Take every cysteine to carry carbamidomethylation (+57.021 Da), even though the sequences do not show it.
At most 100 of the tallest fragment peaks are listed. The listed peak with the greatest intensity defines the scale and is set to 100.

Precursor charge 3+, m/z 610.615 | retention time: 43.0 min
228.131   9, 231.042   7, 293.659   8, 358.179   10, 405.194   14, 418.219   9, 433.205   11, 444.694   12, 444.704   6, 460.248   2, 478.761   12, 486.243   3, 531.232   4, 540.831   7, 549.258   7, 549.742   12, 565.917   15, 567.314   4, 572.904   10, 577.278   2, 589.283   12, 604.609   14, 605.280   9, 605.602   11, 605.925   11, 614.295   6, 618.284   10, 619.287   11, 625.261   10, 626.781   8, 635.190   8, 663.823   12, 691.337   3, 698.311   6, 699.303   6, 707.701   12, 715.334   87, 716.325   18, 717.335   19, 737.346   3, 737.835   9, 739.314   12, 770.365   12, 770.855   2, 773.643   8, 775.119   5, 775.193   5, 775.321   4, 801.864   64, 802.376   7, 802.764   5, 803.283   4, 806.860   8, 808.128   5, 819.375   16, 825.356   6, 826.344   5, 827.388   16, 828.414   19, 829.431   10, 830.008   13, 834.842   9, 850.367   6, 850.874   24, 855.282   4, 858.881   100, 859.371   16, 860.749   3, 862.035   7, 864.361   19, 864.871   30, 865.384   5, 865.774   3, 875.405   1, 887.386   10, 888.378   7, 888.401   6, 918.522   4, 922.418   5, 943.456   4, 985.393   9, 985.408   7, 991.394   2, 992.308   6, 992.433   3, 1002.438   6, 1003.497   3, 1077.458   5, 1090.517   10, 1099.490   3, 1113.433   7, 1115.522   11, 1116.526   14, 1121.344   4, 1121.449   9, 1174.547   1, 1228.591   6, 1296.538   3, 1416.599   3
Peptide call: INEM[+15.9949]VHFDLPGQEER (confidence 0.99)
Modified residues: oxidation on M4 | Chemical formula: C78H120N22O27S | Backbone bonds with an ion: 11 of 14 | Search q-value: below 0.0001 | Protein: ATPase family AAA domain-containing protein 3A (ATAD3A, Q9NVI7) | Location: 467-481 | Order taken from the database: G11-Q12, E13-R15
Peak labels:
228.131 b2
358.179 y6 2+
433.205 y3
549.258 b9-H2O 2+
549.742 b9-NH3 2+
604.609 p-H2O 3+
605.280 y10-H2O 2+
614.295 y10 2+
618.284 y5
626.781 b11-NH3 2+
663.823 y11 2+
698.311 y6-NH3
715.334 y6
737.346 y12 2+
801.864 y13 2+
819.375 b14-H2O 2+
828.414 y7
850.367 y14-NH3 2+
858.881 y14 2+
943.456 y8
985.408 b8-NH3
1002.438 b8
1090.517 y9
1115.522 b9
1116.526 b9 isotope

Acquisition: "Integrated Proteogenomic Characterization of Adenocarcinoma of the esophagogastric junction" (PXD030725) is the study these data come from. The sample was obtained from Homo sapiens. Experimental condition: material: esophagogastric junction tissue. Proteins were digested with trypsin. Acquisition was done on autoflex.